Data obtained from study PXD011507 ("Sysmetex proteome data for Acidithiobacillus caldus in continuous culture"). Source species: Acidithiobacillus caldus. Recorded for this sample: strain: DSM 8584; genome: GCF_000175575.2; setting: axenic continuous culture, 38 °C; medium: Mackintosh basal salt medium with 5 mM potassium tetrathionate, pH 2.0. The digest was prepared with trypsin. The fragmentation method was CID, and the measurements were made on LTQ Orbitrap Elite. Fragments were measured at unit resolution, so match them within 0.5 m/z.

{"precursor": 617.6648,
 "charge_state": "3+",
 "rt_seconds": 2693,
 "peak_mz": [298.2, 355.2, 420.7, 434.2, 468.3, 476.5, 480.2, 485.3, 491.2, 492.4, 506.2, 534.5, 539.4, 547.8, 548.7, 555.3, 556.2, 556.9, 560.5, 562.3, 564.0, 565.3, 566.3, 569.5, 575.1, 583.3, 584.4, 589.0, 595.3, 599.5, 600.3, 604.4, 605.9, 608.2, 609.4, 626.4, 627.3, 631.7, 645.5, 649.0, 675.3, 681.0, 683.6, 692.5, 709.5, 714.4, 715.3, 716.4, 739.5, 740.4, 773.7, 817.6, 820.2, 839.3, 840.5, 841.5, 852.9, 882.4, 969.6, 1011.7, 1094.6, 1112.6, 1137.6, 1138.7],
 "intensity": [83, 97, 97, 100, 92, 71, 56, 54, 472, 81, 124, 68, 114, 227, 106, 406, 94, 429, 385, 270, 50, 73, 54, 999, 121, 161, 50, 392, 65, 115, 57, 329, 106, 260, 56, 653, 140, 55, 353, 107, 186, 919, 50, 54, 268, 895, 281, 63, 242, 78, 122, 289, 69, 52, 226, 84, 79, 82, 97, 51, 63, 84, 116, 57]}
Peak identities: 355.2: y(3)+; 420.7: y(8)++; 468.3: y(4)+; 485.3: y(9)++; 506.2: b(9)++; 547.8: b(10)-H2O++; 555.3: y(5)+; 556.2: y(5)+ iso1; 556.9: b(10)++; 560.5: y(11)-H2O++; 565.3: b(5)-H2O+; 569.5: y(11)++; 583.3: b(5)+; 584.4: b(5)+ iso1; 604.4: b(11)-H2O++; 626.4: y(6)+; 627.3: y(6)+ iso1; 649.0: b(12)++; 692.5: b(13)++; 714.4: b(6)+; 715.3: b(6)+ iso1; 739.5: y(7)+; 740.4: y(7)+ iso1; 817.6: b(15)++; 840.5: y(8)+; 841.5: y(8)+ iso1; 852.9: b(16)++; 882.4: b(8)+; 969.6: y(9)+; 1112.6: b(10)+; 1137.6: y(11)+; 1138.7: y(11)+ iso1
Peptide call: RVPETMPAETLASLHAK (high, 99%)
Modified residues: none
Formula: C80H135N23O25S
Precursor error: +0.3 ppm
Bond coverage: 11 of 16
Protein match: NAD(P)H dehydrogenase (quinone) (BAE27_12155, A0A1E7YKB1)
Residues: 38-54
Precursor neutral mass: 1849.973 Da
Order taken from the database: R1-T5, P7-A8